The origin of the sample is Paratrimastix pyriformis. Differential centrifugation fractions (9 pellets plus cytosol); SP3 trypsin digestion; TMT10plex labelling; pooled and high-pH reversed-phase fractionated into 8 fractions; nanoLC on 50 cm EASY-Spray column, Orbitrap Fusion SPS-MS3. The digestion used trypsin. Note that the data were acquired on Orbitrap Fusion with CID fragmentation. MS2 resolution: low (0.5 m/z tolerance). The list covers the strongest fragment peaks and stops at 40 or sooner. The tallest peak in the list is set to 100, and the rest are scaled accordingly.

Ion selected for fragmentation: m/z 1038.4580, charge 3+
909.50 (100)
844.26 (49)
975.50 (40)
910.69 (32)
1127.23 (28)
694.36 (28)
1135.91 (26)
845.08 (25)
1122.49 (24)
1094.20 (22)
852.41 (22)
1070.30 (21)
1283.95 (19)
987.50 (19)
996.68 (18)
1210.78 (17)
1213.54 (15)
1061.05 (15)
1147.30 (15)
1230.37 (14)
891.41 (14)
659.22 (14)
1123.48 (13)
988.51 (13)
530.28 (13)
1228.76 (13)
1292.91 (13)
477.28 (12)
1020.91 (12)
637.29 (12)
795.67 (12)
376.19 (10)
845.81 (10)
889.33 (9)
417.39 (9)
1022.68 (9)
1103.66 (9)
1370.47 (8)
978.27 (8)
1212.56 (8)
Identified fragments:
  376.19 y1
  477.28 y2
  637.29 y3
  694.36 y4
  852.41 y6
  909.50 y7
  1022.68 y8
  996.68 y15++
  1070.30 y16++
  1135.91 y17++
  1292.91 y20++
  530.28 b5
  659.22 b6
  844.26 b8
  975.50 b9
  1122.49 b10
  1210.78 b21++
  891.41 y7-H2O
  1061.05 y16-H2O++
  1094.20 b18-H2O++
  845.08 b8 isotope
  910.69 y7 isotope
Peptide candidates:
1) [+42.0106]-SATDIENAMFC[+57.0215]YQC[+57.0215]EQTIGGTGC[+57.0215]TK[+229.1629] (firm)
Modifications: acetylation on the N-terminus, carbamidomethylation on C11, carbamidomethylation on C14, carbamidomethylation on C23 and a TMT 6/10/11-plex tag on K25
Theoretical neutral mass: 3112.3449 Da
Mass error: +2.3 ppm
Species: Paratrimastix pyriformis
Order not fixed by the main ion series: S1-I5, N7-A8, C11-T17, G20-T21